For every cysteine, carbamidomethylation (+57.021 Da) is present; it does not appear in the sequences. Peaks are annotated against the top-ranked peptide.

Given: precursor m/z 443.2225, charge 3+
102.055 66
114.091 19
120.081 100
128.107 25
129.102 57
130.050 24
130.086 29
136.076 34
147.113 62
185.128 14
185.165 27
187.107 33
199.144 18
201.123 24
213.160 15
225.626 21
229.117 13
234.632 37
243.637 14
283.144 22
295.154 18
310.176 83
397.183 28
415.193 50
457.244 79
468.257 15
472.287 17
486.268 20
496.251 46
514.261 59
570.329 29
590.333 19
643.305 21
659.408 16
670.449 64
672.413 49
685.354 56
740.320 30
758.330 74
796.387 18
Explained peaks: a1 102.055; Imm-F 120.081; y1-H2O 129.102; y1-NH3 130.086; Imm-Y 136.076; y1 147.113; int. EV-CO 201.123; int. EV 229.117; y2 310.176; b3-H2O 397.183; b3 415.193; y3 457.244; a4 486.268; b4-H2O 496.251; b4 514.261; y4 570.329; b5 643.305; y5 685.354; b6-H2O 740.320; b6 758.330; y6-H2O 796.387
Assignment: EREVEDLFYK [99%]
PTMs: none
Chemical formula: C60H90N14O20
Theoretical neutral mass: 1326.6456 Da
Intensity explained: 68%
Bonds covered: 7 of 9
Stretches of unproven order: E1-E3

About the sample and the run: The material is from Nicotiana benthamiana. Recorded for this sample: material: leaf nuclear fractions and isolated Cajal bodies; extract: fluorescence-activated sorted nuclei and particles, crosslink reversed; method: label-free, Orbitrap Exploris 480, top20 HCD; pooled peak list. Protein cleavage by trypsin. The software merged each recognised isotope cluster into one peak at charge 1.